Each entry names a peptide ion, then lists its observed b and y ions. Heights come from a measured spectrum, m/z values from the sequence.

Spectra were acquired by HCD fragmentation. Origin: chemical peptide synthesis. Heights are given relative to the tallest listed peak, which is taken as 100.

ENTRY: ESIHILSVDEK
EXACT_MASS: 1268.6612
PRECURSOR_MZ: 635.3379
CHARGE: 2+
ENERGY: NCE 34
mass|height %|Ion
994.520|15|b9
940.510|16|y8
803.451|35|y7
780.425|6|b7
693.393|9|b6
690.367|45|y6
580.309|19|b5
577.283|20|y5
490.251|7|y4
470.759|20|y8++
467.225|39|b4
391.182|13|y3
276.155|29|y2
217.082|10|b2
147.113|100|y1

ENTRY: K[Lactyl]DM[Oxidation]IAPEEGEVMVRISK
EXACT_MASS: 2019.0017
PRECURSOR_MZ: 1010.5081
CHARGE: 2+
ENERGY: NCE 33
mass|height %|Ion
1002.445|13|b8
873.402|12|b7
647.307|3|b5
574.311|5|y10++
463.186|19|b3
347.229|35|y3
234.145|100|y2
147.113|41|y1

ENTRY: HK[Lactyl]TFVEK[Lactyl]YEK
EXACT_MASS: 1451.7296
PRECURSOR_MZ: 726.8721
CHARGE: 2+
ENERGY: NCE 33
mass|height %|Ion
1315.678|27|y9
1306.631|5|b9
1177.589|8|b8
1115.562|71|y8
1014.525|42|b7
1014.514|42|y7
867.446|9|y6
814.409|18|b6
768.377|18|y5
685.367|14|b5
639.335|25|y4
586.298|6|b4
507.766|3|b7++
507.761|3|y7++
439.230|26|b3
439.219|26|y3
338.182|100|b2
276.155|15|y2
147.113|22|y1

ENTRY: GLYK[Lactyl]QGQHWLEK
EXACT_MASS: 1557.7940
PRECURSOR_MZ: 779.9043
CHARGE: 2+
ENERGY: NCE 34
mass|height %|Ion
1412.696|10|b11
1388.696|27|y10
1283.653|21|b10
1225.632|65|y9
1170.569|21|b9
1025.516|52|y8
984.490|20|b8
897.458|100|y7
847.431|8|b7
840.436|11|y6
719.372|5|b6
712.378|49|y5
694.852|33|y10++
662.351|4|b5
613.320|27|y9++
575.319|55|y4
534.292|11|b4
424.219|11|b7++
389.239|38|y3
334.176|21|b3
276.155|40|y2
171.113|18|b2
147.113|46|y1

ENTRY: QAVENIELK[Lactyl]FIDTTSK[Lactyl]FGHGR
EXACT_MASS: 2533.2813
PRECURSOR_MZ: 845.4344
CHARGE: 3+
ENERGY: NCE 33
mass|height %|Ion
1637.828|16|y13
1437.712|67|y12
1290.644|48|y11
1177.560|77|y10
1062.533|50|y9
961.485|31|y8
860.437|22|y7
819.418|17|y13++
773.405|18|y6
719.360|18|y12++
573.289|26|y5
542.257|18|b5
428.214|15|b4
426.221|13|y4
299.171|43|b3
200.103|13|b2
175.119|100|y1

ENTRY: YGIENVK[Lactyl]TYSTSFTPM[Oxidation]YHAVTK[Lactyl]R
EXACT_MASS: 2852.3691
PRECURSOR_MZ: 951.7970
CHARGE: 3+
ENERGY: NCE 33
mass|height %|Ion
1713.827|12|y14
1525.747|14|y12
1291.646|31|y10
1190.599|100|y9
1089.530|24|y17++
989.472|21|y16++
946.510|40|y7
938.949|17|y15++
857.417|27|y14++
783.447|43|y6
763.377|9|y12++
719.861|13|y11++
676.330|33|b6
646.388|51|y5
646.327|24|y10++
595.803|52|y9++
577.262|14|b5
575.351|27|y4
476.283|51|y3
463.219|15|b4
392.227|9|y6++
375.235|16|y2
334.176|23|b3
221.092|33|b2
175.119|37|y1

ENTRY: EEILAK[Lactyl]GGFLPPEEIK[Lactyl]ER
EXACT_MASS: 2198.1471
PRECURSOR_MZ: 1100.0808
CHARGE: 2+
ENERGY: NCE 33
mass|height %|Ion
1714.901|9|y14
1643.864|13|y13
1443.748|41|y12
1386.726|11|y11
1329.705|4|y10
1182.636|14|y9
1069.552|100|y8
972.500|7|y7
746.404|3|y5
617.362|3|y4
372.177|14|b3
304.162|5|y2
259.092|15|b2
175.119|12|y1

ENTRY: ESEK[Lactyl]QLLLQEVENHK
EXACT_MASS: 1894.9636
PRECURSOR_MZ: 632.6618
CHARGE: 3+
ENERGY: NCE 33
mass|height %|Ion
1222.679|19|y10
1109.595|40|y9
996.511|92|y8
900.467|15|b7
883.427|92|y7
787.383|50|b6
755.368|100|y6
675.872|15|y11++
674.299|31|b5
626.326|70|y5
571.309|13|b9++
546.241|11|b4
527.257|59|y4
498.759|26|y8++
442.217|17|y7++
398.215|46|y3
313.666|12|y5++
284.172|29|y2
217.082|29|b2
147.113|35|y1